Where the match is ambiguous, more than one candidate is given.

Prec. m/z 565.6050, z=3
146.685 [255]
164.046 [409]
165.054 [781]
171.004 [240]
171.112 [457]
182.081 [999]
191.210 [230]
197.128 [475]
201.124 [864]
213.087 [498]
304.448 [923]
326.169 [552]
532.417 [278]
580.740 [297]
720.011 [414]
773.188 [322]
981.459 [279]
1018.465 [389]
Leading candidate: GLDLLDSTELDIEDF
Confidence in the match: tentative
Fragment assignments: 171.112 b2; 981.459 y8

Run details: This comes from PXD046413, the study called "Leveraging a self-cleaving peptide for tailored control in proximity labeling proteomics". Sample species: Homo sapiens. Sample conditions: material: cells; extract: streptavidin pull-down of biotinylated proteins. Proteins were proteolysed with trypsin. Measured on Q Exactive HF. Multiply charged fragments may be listed at their singly charged m/z, since the data were charge-deconvoluted.